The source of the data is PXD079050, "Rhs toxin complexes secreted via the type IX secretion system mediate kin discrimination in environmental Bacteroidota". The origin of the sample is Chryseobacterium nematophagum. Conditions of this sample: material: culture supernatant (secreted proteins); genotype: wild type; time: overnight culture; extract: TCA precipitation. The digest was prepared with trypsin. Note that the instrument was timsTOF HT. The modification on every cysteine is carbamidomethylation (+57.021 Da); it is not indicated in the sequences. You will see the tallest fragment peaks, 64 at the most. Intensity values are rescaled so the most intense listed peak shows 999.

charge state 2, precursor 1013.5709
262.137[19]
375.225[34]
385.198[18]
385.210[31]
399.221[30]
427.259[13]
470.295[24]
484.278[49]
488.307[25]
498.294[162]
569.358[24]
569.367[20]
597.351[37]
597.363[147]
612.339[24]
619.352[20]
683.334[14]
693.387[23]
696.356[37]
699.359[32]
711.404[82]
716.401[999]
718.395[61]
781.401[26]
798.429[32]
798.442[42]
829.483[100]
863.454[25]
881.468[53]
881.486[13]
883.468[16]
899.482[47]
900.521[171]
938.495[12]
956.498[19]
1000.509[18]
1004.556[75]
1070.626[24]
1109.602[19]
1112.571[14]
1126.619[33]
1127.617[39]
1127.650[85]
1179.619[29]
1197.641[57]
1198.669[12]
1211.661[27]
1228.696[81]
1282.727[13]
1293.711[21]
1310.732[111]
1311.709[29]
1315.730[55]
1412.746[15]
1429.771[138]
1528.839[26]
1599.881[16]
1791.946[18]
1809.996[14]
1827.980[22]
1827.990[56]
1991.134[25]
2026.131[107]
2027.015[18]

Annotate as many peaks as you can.
262.137,y2
375.225,y3
427.259,b4
470.295,y4-H2O
488.307,y4
498.294,b5
569.367,a6
597.363,b6
619.352,y5
693.387,b7-H2O
711.404,b7
716.401,y6
781.401,b8-NH3
798.442,b8
829.483,y7
881.468,b9-H2O
899.482,b9
900.521,y8
938.495,b10-H2O
956.498,b10
1004.556,prec-H2O++
1070.626,y10
1126.619,b12
1127.617,b12 13C
1127.650,y11
1197.641,b13
1211.661,y12-NH3
1228.696,y12
1293.711,b14-NH3
1310.732,b14
1315.730,y13
1412.746,y14-NH3
1429.771,y14
1528.839,y15
1599.881,y16
1809.996,y18-H2O
1827.990,y18
2026.131,prec

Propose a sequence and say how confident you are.
#1 VVLDAVNSTGGIAIPMLLDK | very high

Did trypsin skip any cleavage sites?
None were missed.

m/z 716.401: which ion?
m/z: 716.401 | Ion: y6 | Description: the last 6 residues (PMLLDK), charge 1+

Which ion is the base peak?
m/z 716.401 represents y6, namely the last 6 residues (PMLLDK), charge 1+.

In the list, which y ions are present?
y2, y3, y4, y5, y6, y7, y8, y10, y11, y12, y13, y14, y15, y16 and y18.